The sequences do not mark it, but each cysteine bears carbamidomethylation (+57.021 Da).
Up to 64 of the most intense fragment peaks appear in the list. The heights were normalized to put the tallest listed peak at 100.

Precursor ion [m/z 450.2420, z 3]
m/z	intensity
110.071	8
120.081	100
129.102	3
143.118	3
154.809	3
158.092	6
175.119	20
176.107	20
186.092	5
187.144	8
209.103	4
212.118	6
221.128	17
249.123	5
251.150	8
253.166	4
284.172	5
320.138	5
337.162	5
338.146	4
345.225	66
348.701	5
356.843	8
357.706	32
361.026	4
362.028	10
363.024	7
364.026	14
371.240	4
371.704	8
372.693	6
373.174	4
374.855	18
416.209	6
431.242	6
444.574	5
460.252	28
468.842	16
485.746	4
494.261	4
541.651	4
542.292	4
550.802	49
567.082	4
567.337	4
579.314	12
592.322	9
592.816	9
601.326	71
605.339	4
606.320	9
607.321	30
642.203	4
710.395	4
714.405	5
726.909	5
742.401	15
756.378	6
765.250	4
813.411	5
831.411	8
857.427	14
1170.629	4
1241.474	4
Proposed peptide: FTLRSHFDGIR
ID confidence: high
Modifications: none; Formula: C61H93N19O16; Calculated mass: 1347.7048 Da; Protein: Striatin (STRN, O43815); Taxon: Homo sapiens; Measured neutral mass: 1347.704 Da
Ions assigned:
175.119: y1
345.225: y3
460.252: y4
607.321: y5
372.693: y6²⁺
831.411: y7
416.209: y7²⁺
494.261: y8²⁺
550.802: y9²⁺
601.326: y10²⁺
249.123: b2
605.339: b5
742.401: b6
371.704: b6²⁺
158.092: y1-NH3
485.746: y8-NH3²⁺
542.292: y9-NH3²⁺
592.322: y10-H2O²⁺
592.816: y10-NH3²⁺
221.128: a2
714.405: a6
371.240: int. TLR
110.071: imm. H
120.081: imm. F

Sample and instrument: organism=Homo sapiens. The sample: run type: fraction series; material: purified dynactin complex from brain; treatment: BS3 crosslinking; dose: 1.5 mM BS3; time: 2 hours crosslinking at 4 °C; extract: strong cation exchange crosslink enrichment; fraction: SCX fractions 22-23. Protein cleavage by trypsin. What were the spectra measured on? Orbitrap Fusion Lumos.